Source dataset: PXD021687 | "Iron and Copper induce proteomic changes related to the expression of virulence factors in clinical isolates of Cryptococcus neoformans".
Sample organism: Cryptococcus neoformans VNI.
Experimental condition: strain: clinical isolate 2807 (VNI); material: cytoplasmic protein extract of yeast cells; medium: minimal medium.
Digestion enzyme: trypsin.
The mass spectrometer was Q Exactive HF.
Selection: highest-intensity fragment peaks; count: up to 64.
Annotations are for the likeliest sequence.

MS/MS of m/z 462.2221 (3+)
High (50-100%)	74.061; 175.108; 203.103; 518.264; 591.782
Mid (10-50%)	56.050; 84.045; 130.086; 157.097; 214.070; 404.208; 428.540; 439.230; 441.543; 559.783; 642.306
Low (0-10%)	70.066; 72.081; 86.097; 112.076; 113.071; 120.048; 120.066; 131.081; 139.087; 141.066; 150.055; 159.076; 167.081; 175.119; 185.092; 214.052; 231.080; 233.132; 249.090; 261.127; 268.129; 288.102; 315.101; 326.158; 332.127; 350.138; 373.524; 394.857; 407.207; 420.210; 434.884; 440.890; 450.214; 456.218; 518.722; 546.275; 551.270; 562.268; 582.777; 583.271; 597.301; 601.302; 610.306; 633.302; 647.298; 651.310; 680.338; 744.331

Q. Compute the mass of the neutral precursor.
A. From (m/z − 1.00728) × 3 we get 1383.644 Da.

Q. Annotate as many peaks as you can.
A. 70.066 immonium P, 74.061 a1, 86.097 immonium L/I, 175.108 a2, 175.119 y1, 185.092 b2-H2O, 203.103 b2, 231.080 internal TM(+15.99)-H2O, 233.132 internal M(+15.99)I-CO, 249.090 internal TM(+15.99), 261.127 internal M(+15.99)I, 326.158 y5²⁺, 332.127 b3-H2O, 350.138 b3, 394.857 y9³⁺, 404.208 y6²⁺, 428.540 y10³⁺, 439.230 y3, 440.890 precursor-CH4SO³⁺, 456.218 precursor-H2O³⁺, 518.264 y8²⁺, 559.783 y9-CH4SO²⁺, 582.777 y9-H2O²⁺, 583.271 y9-NH3²⁺, 591.782 y9²⁺, 610.306 y10-CH4SO²⁺, 633.302 y5-H2O, 642.306 y10²⁺, 651.310 y5

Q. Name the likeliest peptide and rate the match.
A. TTM(+15.99)IDRPDYTR
Confidence: very strong